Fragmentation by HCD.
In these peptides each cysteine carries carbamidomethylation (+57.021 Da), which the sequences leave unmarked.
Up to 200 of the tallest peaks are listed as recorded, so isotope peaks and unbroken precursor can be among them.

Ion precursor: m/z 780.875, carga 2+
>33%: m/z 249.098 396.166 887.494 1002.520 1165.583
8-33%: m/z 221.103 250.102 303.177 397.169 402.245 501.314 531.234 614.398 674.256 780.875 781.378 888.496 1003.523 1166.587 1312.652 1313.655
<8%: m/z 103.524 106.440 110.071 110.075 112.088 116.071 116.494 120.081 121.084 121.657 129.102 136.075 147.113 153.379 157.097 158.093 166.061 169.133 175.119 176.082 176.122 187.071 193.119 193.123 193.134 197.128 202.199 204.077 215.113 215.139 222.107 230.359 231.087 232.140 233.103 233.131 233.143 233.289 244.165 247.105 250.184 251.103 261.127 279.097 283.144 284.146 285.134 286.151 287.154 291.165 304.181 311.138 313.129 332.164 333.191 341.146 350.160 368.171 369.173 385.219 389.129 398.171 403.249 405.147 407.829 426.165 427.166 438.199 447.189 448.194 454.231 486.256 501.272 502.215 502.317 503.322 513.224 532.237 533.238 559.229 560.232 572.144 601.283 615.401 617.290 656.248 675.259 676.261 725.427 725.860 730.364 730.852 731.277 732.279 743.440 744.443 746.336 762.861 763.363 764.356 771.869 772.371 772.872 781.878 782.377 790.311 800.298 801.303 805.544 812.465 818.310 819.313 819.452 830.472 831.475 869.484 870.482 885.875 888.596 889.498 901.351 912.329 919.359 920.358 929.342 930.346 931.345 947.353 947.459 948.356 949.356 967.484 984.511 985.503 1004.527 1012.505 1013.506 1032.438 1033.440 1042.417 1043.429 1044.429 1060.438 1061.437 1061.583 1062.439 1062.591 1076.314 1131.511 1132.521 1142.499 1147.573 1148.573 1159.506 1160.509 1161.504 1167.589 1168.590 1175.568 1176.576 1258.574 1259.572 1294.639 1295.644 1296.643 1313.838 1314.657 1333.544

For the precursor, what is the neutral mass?
Applying (m/z − 1.00728) × 2 yields 1559.735 Da.

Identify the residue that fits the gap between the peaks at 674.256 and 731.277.
Observed difference: 57.021. Matching residue: glycine (G). Residue mass: 57.021.

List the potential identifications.
* (pyro)-QHFYDGSEIVVAGR (prob. 99%)

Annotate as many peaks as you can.
110.071 imm(H), 112.088 imm(R-NH3), 120.081 imm(F), 121.084 imm(F) 13C, 136.075 imm(Y), 158.093 y1-NH3, 175.119 y1, 176.122 y1 13C, 215.113 y2-NH3, 221.103 a2, 222.107 a2 13C, 231.087 b2-H2O, 232.140 y2, 233.143 y2 13C, 249.098 b2, 250.102 b2 13C, 251.103 internal YD-CO, 279.097 internal YD, 283.144 internal FY-CO, 284.146 internal FY-CO 13C, 285.134 internal HF, 286.151 y3-NH3, 287.154 y3-NH3 13C, 303.177 y3, 304.181 y3 13C, 311.138 internal FY, 368.171 a3, 369.173 a3 13C, 385.219 y4-NH3, 389.129 internal DGSE, 396.166 b3, 397.169 b3 13C, 398.171 b3 13C2, 402.245 y4, 403.249 y4 13C, 426.165 internal FYD, 427.166 internal FYD 13C, 448.194 internal HFY, 501.314 y5, 502.317 y5 13C, 503.322 y5 13C2, 531.234 a4, 532.237 a4 13C, 533.238 a4 13C2, 559.229 b4, 560.232 b4 13C, 614.398 y6, 615.401 y6 13C, 656.248 b5-H2O, 674.256 b5, 675.259 b5 13C, 676.261 b5 13C2, 725.427 y7-H2O, 731.277 b6, 732.279 b6 13C, 743.440 y7, 744.443 y7 13C, 771.869 p-H2O++, 772.371 p-H2O++ 13C, 772.872 p-H2O++ 13C2, 780.875 p++, 781.378 p++ 13C, 781.878 p++ 13C2, 782.377 p++ 13C3, 790.311 a7, 800.298 b7-H2O, 801.303 b7-H2O 13C, 812.465 y8-H2O, 818.310 b7, 819.313 b7 13C, 830.472 y8, 831.475 y8 13C, 869.484 y9-H2O, 870.482 y9-H2O 13C, 887.494 y9, 888.496 y9 13C, 889.498 y9 13C2, 919.359 a8, 920.358 a8 13C, 929.342 b8-H2O, 930.346 b8-H2O 13C, 931.345 b8-H2O 13C2, 947.353 b8, 948.356 b8 13C, 949.356 b8 13C2, 984.511 y10-H2O, 1002.520 y10, 1003.523 y10 13C, 1004.527 y10 13C2, 1032.438 a9, 1033.440 a9 13C, 1042.417 b9-H2O, 1043.429 b9-H2O 13C, 1044.429 b9-H2O 13C2, 1060.438 b9, 1061.437 b9 13C, 1062.439 b9 13C2, 1131.511 a10, 1132.521 a10 13C, 1147.573 y11-H2O, 1148.573 y11-H2O 13C, 1159.506 b10, 1160.509 b10 13C, 1161.504 b10 13C2, 1165.583 y11, 1166.587 y11 13C, 1167.589 y11 13C2, 1168.590 y11 13C3, 1258.574 b11, 1259.572 b11 13C, 1294.639 y12-H2O, 1295.644 y12-H2O 13C, 1296.643 y12-H2O 13C2, 1312.652 y12, 1313.655 y12 13C, 1314.657 y12 13C2

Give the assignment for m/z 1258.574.
m/z 1258.574 is b11: the first 11 residues (QHFYDGSEIVV), charge 1+.

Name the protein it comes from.
Inter-alpha-trypsin inhibitor heavy chain H3 (ITIH3, Q06033), residues 493 to 506.

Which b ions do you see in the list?
b2, b3, b4, b5, b6, b7, b8, b9, b10 and b11.

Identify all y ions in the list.
y1, y2, y3, y4, y5, y6, y7, y8, y9, y10, y11 and y12.